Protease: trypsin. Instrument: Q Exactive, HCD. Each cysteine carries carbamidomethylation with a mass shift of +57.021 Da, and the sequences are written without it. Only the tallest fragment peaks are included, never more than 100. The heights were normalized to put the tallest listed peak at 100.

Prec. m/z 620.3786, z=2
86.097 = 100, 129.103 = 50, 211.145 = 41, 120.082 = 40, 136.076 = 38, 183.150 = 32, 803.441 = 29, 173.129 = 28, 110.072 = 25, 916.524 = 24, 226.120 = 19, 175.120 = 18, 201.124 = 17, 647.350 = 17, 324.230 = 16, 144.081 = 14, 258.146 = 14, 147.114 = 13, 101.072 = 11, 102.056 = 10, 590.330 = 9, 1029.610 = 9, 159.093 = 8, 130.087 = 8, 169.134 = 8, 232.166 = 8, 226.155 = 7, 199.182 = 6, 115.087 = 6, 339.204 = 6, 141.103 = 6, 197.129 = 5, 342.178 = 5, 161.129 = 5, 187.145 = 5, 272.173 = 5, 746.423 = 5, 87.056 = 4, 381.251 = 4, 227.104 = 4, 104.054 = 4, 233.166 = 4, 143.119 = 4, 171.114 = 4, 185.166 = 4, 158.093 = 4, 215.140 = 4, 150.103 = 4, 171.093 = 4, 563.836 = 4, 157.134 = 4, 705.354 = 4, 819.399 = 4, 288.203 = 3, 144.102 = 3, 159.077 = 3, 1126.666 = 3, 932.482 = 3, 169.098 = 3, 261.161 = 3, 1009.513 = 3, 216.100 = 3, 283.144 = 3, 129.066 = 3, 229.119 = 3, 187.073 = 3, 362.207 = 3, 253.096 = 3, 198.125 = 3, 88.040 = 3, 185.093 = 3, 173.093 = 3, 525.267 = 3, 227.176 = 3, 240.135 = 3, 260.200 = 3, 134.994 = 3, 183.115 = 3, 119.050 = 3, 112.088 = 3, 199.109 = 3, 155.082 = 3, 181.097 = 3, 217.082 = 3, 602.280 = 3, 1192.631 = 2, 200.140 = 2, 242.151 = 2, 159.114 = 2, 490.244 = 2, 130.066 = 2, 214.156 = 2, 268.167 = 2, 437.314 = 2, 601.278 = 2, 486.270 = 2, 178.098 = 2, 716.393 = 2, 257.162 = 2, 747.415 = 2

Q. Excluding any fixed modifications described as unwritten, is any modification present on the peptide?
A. Negative.

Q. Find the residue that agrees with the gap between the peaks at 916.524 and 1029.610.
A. A residue mass of 113.084, that of leucine or isoleucine (L/I), matches the observed gap of 113.086.

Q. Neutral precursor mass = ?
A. The m/z less the proton mass (1.00728), all multiplied by 2, is 1238.743 Da.

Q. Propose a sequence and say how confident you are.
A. IPIIGVGGISTGR
Estimated confidence: confident, 99%

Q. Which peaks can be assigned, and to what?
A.
- imm. L/I, 86.10
- b2+, 211.15
- a2+, 183.15
- y9+, 803.44
- y10+, 916.52
- y1+, 175.12
- y7+, 647.35
- b3+, 324.23
- internal-GIS, 258.15
- y6+, 590.33
- y11+, 1029.61
- y8+, 746.42
- internal-PIIG, 381.25
- y1-NH3+, 158.09
- y12++, 563.84
- y12+, 1126.67
- internal-GIS-H2O, 240.14
- imm. R-NH3, 112.09
- b4+, 437.31

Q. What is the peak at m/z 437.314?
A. It is b4+ at m/z 437.314: the first 4 residues (IPII), charge 1+.

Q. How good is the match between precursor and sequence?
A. Error +6.4 ppm vs. calculated m/z 620.3746.

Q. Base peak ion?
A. The m/z 86.097 peak is imm. L/I, meaning the immonium ion of leucine or isoleucine.